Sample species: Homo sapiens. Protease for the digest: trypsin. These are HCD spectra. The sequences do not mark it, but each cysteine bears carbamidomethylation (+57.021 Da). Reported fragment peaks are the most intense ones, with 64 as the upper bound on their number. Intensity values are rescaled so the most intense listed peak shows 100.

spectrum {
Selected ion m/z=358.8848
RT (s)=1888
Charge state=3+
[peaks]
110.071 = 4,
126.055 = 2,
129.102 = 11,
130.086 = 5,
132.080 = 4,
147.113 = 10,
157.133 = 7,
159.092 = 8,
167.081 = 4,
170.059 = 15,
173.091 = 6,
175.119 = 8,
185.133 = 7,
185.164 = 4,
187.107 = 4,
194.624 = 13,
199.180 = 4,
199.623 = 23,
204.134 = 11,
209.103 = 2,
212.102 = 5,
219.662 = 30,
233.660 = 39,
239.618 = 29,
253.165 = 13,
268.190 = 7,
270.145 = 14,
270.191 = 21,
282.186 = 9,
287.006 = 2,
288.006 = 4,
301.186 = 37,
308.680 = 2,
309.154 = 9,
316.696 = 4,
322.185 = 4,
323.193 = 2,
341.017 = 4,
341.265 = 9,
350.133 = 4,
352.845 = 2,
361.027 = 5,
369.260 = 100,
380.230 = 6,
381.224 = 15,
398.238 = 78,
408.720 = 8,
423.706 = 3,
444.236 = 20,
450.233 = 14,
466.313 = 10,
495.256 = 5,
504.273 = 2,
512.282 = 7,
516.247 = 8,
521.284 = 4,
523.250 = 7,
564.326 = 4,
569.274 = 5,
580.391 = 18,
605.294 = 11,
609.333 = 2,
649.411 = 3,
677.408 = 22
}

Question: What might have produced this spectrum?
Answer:
- IRVPPNPPGK | near certain

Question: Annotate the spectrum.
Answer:
mz,ion
147.113,y1
204.134,y2
301.186,y3
398.238,y4
199.623,y4++
512.282,y5
609.333,y6
270.191,b2
369.260,b3
185.133,b3++
466.313,b4
233.660,b4++
282.186,b5++
677.408,b6
129.102,y1-H2O
130.086,y1-NH3
187.107,y2-NH3
380.230,y4-H2O
495.256,y5-NH3
253.165,b2-NH3
341.265,a3
649.411,a6
212.102,int PN
309.154,int PPN

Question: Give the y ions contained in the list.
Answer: y1, y2, y3, y4, y5 and y6.

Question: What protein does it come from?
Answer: PHD finger protein 19 (PHF19, Q5T6S3), residues 341 to 350.

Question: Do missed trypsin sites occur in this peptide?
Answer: Yes: after R2 (1 in all).

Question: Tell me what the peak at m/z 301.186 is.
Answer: You are looking at y3 at m/z 301.186, which corresponds to the last 3 residues (PGK), charge 1+.